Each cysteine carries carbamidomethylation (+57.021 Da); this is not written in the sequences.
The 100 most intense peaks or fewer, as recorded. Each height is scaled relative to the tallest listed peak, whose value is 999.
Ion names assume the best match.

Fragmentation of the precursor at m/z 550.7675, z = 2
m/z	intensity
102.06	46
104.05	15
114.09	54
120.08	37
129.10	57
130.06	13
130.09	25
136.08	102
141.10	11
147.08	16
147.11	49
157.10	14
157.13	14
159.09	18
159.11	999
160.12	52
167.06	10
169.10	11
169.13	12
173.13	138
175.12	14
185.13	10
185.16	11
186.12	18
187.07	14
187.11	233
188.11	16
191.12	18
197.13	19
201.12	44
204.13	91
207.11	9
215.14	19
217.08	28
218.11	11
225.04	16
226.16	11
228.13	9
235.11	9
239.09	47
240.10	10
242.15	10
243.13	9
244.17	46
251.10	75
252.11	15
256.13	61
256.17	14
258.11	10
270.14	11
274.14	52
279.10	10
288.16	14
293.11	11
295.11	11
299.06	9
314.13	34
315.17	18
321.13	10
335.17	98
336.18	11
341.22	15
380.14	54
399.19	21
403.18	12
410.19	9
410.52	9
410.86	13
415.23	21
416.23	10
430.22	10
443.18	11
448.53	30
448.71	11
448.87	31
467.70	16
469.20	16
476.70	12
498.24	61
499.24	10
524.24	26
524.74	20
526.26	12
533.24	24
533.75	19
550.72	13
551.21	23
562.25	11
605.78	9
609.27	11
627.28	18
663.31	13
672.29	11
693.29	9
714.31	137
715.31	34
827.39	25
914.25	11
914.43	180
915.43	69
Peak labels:
  159.11 a2
  187.11 b2
  914.43 y8
  173.13 internal-SL-CO
  714.31 y6
  136.08 imm. Y
  335.17 y3
  204.13 y2
  915.43 y8 M+1
  498.24 y4
  256.13 b3-H2O
  129.10 y1-H2O
  380.14 internal-SEY
  274.14 b3
  160.12 a2 M+1
  147.11 y1
  102.06 imm. E
  201.12 internal-SL
  715.31 y6 M+1
  217.08 internal-SE
  130.09 y1-NH3
  827.39 y7
  186.12 y2-H2O
  627.28 y5
  188.11 b2 M+1
  104.05 imm. M
  288.16 internal-SLS
  295.11 internal-YM
  448.71 y8-H2O 2+
  293.11 internal-EY
  336.18 y3 M+1
  270.14 internal-SLS-H2O
  169.10 b2-H2O
  609.27 y5-H2O
  499.24 y4 M+1
Call: SVSLSEYMGK - firm
Theoretical neutral mass: 1099.5220 Da
Share of listed intensity explained: 71%
Cleavages seen: 8 of 9
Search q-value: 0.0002
Protein match: Glutathione peroxidase (gpx3, A0A1S3SWV1)
Residues: 53-62

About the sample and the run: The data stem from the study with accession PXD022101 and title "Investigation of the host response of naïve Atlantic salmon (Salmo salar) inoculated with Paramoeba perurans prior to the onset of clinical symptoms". Material from Salmo salar was analysed. Sample conditions: material: blood serum. Peptides were generated by digestion with trypsin. Instrument and fragmentation method: Q Exactive, HCD.